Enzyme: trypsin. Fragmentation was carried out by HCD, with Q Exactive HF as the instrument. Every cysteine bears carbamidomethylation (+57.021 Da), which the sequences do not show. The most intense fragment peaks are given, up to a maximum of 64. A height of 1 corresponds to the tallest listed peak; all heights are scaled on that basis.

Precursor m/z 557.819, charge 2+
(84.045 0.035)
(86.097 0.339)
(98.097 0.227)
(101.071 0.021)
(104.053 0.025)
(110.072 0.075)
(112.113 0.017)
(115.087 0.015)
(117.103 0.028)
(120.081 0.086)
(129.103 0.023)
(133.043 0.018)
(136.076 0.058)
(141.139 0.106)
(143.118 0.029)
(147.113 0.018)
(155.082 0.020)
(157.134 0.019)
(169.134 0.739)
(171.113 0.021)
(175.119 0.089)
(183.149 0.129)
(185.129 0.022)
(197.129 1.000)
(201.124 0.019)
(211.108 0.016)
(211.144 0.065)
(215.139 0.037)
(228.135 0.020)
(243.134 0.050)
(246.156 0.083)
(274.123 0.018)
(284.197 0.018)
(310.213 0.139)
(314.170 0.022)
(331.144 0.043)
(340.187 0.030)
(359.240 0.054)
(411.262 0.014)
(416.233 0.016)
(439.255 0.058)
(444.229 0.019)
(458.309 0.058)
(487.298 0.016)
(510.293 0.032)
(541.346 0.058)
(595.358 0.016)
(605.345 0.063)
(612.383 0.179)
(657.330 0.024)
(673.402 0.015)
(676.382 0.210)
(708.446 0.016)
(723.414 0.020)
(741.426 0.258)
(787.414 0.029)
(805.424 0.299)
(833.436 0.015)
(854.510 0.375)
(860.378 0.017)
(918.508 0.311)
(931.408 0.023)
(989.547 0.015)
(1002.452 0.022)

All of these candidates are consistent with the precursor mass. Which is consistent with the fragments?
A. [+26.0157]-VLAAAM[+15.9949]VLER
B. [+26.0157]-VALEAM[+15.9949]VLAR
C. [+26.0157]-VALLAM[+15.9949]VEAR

B ([+26.0157]-VALEAM[+15.9949]VLAR).

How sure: 0.90
Assigned peaks:
mz,ion
84.045,imm. E-H2O
86.097,imm. L/I
98.097,a1
104.053,imm. M
157.134,int. AL-CO
169.134,a2
175.119,y1
185.129,int. AL
197.129,b2
215.139,int. LE-CO
243.134,int. LE
246.156,y2
284.197,int. VLA
310.213,b3
314.170,int. ALE
359.240,y3
411.262,a4
439.255,b4
458.309,y4
510.293,b5
541.346,y5-CH4SO
605.345,y5
612.383,y6-CH4SO
657.330,b6
676.382,y6
741.426,y7-CH4SO
787.414,y7-H2O
805.424,y7
854.510,y8-CH4SO
918.508,y8
989.547,y9